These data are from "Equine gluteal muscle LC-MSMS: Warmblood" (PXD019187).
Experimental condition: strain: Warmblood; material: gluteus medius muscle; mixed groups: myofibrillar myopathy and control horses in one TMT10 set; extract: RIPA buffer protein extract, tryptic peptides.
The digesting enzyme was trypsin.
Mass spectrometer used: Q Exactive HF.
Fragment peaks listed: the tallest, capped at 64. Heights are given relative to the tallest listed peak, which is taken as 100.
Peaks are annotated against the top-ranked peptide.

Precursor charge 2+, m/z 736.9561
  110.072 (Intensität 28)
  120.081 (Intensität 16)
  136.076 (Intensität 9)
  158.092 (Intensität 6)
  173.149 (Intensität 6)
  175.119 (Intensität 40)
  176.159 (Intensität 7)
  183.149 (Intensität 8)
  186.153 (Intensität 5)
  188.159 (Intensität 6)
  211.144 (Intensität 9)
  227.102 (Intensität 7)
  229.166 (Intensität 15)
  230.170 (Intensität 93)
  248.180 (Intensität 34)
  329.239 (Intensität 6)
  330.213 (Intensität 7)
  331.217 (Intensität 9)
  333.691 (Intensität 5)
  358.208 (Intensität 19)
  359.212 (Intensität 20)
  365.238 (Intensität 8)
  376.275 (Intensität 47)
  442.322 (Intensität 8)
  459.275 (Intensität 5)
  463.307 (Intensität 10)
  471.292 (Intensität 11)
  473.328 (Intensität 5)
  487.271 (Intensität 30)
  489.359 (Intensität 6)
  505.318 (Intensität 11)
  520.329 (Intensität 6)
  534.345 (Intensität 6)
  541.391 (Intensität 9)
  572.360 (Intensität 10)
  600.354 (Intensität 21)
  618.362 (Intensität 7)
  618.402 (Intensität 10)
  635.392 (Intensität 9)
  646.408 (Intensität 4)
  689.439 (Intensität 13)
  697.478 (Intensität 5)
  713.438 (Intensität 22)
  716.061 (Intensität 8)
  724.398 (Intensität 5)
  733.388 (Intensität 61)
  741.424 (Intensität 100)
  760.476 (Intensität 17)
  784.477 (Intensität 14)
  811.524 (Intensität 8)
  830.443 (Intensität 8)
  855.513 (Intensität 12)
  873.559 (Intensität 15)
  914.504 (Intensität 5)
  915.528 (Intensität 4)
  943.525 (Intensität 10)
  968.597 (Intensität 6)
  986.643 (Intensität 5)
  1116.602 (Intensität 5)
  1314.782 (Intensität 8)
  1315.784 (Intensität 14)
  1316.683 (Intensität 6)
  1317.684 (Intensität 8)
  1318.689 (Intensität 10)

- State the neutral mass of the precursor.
  1471.898 Da, from (m/z − 1.00728) × 2.

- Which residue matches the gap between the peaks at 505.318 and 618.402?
  The residue mass of leucine or isoleucine (L/I) is 113.084, which matches the gap of 113.084.

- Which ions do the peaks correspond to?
  y1 +K(tmt) = 376.275, y2 +E = 505.318, y3 +L = 618.402, y4 +A = 689.439, y5 +A = 760.476, y6 +L = 873.559, y7 +I = 986.643, b1 +(tmt)-E = 359.212, b2 +Q = 487.271, b3 +I = 600.354, b4 +L = 713.438, b5 +A = 784.477, b6 +A = 855.513, b7 +L = 968.597, a1 = 331.217, a2 = 459.275, a3 = 572.360, whole tag = 230.170

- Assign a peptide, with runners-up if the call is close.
  (tmt)-EQILAALEK(tmt) (0.99)

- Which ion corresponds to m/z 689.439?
  Assignment for m/z 689.439: y4, i.e. the last 4 residues (ALEK), charge 1+.

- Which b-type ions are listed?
  b1, b2, b3, b4, b5, b6 and b7.

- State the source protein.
  Prosaposin (PSAP, F6YQM5), residues 429 to 437.